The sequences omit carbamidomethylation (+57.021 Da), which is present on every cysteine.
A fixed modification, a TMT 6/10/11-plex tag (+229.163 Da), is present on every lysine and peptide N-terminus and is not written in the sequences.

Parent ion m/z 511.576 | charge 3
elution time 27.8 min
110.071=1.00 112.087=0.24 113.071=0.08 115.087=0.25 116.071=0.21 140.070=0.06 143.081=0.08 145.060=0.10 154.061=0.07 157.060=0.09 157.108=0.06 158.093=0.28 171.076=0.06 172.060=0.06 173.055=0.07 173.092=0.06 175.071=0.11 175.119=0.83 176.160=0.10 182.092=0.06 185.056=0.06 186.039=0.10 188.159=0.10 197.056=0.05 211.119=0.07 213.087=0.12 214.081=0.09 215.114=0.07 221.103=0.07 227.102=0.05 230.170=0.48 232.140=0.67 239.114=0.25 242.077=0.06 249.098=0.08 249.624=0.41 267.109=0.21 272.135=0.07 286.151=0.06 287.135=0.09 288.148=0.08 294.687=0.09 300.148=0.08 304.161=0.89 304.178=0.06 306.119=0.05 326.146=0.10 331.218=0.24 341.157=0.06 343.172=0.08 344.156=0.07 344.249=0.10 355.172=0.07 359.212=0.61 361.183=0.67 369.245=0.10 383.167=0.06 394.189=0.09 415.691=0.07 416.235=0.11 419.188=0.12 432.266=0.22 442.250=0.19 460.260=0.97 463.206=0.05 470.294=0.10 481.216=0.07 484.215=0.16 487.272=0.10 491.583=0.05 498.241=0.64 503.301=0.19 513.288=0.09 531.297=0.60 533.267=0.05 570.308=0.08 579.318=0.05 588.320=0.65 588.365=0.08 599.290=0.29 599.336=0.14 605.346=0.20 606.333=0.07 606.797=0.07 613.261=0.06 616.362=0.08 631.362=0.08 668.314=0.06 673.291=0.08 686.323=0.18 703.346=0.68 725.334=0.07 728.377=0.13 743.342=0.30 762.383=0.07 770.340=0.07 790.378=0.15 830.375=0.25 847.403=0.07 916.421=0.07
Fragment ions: 175.12 -> y1 +R, 232.14 -> y2 +G, 361.18 -> y3 +E, 498.24 -> y4 +H, 249.62 -> y4++, 599.29 -> y5 +T, 300.15 -> y5++, 686.32 -> y6 +S, 743.34 -> y7 +G, 830.38 -> y8 +S, 415.69 -> y8++, 359.21 -> b1 +E, 460.26 -> b2 +T, 531.30 -> b3 +A, 588.32 -> b4 +G, 703.35 -> b5 +N(+0.98), 790.38 -> b6 +S, 847.40 -> b7 +G, 157.11 -> y1-H2O, 158.09 -> y1-NH3, 215.11 -> y2-NH3, 343.17 -> y3-H2O, 344.16 -> y3-NH3, 481.22 -> y4-NH3, 668.31 -> y6-H2O, 725.33 -> y7-H2O, 442.25 -> b2-H2O, 513.29 -> b3-H2O, 570.31 -> b4-H2O, 916.42 -> b8-H2O, 331.22 -> a1, 432.27 -> a2, 503.30 -> a3, 762.38 -> a6, 145.06 -> int(SG), 173.06 -> int(GN(+0.98)), 173.09 -> int(TA), 211.12 -> int(TH-CO), 221.10 -> int(TH-H2O), 239.11 -> int(TH), 249.10 -> int(HE-H2O), 267.11 -> int(HE), 326.15 -> int(STH), 383.17 -> int(GSTH), 110.07 -> imm. H, 112.09 -> imm. R-NH3, 230.17 -> whole tag
Best hit: ETAGN(+0.98)SGSTHEGR, probability 0.99
Modifications: deamidation on N5 | Calculated mass: 1531.7066 Da | Intensity explained: 70% | Bond coverage: 12 of 12 | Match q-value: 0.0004 | From protein: Spermatogenesis-defective protein 39 homolog (VIPAS39, Q9H9C1) | Protein's organism: Homo sapiens | Order not shown by the fragments: none

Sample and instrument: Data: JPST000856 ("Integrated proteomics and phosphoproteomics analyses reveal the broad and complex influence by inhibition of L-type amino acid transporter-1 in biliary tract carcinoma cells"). The specimen is from Homo sapiens. Conditions of this sample: strain: KKU-100; material: biliary tract cancer cells; extract: whole proteome. The enzyme used for digestion was trypsin. What were the spectra measured on? Q Exactive.